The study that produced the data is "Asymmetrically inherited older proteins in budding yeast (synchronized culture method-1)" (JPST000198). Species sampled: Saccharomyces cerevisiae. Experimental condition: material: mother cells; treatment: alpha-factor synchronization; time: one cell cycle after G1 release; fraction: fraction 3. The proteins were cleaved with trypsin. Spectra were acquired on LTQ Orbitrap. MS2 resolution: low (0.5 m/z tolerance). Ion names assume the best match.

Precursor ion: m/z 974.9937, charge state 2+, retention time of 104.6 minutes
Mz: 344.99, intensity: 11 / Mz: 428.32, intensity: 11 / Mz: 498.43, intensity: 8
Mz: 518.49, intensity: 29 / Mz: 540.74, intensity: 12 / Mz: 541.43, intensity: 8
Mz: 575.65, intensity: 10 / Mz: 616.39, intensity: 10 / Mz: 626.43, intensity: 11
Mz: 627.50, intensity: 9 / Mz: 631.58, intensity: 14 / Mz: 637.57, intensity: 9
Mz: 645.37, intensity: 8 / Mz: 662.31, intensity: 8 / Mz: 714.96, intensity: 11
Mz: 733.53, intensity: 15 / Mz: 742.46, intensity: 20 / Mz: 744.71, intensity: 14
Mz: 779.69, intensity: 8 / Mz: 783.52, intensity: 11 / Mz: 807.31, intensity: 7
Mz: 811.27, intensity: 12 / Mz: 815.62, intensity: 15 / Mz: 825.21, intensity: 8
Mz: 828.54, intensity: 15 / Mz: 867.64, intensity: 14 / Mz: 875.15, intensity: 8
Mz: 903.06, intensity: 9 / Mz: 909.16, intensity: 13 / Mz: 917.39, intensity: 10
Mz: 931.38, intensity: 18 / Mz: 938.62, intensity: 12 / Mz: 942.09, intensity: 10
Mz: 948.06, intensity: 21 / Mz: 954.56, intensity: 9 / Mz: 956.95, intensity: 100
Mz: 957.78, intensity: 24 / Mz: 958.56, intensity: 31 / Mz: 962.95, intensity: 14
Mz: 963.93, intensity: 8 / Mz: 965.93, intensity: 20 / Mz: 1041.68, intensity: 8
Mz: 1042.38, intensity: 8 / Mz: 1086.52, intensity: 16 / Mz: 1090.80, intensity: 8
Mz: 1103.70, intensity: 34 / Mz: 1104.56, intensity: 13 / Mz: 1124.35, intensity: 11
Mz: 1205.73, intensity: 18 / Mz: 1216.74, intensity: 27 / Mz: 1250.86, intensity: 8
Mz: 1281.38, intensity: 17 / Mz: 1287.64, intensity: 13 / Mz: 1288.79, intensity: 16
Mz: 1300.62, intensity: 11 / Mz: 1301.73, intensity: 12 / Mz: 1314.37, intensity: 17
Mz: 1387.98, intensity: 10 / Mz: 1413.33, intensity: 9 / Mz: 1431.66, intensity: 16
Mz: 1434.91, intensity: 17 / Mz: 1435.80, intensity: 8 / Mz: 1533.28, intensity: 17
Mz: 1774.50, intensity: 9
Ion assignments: y4 = 518.49 | y5 = 631.58 | y6 = 744.71 | y7 = 815.62 | y9 = 1103.70 | y10 = 1216.74 | y12 = 1434.91 | b6 = 662.31 | b7 = 733.53 | b11 = 1205.73 | y8-NH3 = 958.56 | b5-NH3 = 498.43 | b6-NH3 = 645.37 | b8-H2O = 828.54 | b12-NH3 = 1301.73 | y9 isotope = 1104.56 | y12 isotope = 1435.80
Proposed peptide: SPDSQFALQC(cam)ALLTLER, 99%
Formula: C84H137N23O28S; Calculated monoisotopic mass: 1947.9724 Da; Backbone bonds with an ion: 8 of 16; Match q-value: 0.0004; From protein: Superkiller protein 3 (SKI3, P17883); Protein's organism: Saccharomyces cerevisiae; Measured neutral mass: 1947.973 Da; Stretches of unproven order: S1-Q5, Q9-C10, T14-R17